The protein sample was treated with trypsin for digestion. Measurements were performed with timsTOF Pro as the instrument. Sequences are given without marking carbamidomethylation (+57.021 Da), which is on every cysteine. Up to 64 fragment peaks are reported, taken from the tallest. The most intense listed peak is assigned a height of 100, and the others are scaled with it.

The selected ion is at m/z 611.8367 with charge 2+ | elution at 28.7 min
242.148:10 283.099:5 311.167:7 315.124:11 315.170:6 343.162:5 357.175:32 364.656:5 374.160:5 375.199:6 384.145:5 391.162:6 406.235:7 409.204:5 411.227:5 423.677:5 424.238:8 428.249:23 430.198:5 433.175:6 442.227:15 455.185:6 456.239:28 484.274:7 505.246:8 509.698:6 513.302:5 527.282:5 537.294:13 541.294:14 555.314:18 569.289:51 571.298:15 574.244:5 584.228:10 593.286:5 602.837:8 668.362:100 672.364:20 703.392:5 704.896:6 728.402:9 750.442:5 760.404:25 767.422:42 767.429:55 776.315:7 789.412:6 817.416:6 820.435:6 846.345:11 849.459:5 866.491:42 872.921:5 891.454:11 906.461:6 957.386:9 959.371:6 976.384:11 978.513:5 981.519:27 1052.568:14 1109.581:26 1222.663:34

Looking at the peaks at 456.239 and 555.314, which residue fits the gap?
The spacing of 99.075 matches valine (V), whose residue mass is 99.068.

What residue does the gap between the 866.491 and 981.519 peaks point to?
With a residue mass of 115.027, aspartate (D) matches the gap of 115.028.

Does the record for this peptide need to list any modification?
None to report.

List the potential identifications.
{"LGADVVVYSATK": 0.99}

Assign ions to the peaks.
406.235: y4, 569.289: y5, 668.362: y6, 767.429: y7, 866.491: y8, 981.519: y9, 1052.568: y10, 1109.581: y11, 242.148: b3, 357.175: b4, 456.239: b5, 555.314: b6, 849.459: y8-NH3, 537.294: b6-H2O, 428.249: a5, 602.837: prec-H2O++, 1222.663: prec, 343.162: GADV internal

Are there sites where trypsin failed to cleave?
Count: 0.

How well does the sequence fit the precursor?
The error is -1.4 ppm, given a calculated m/z of 611.8375.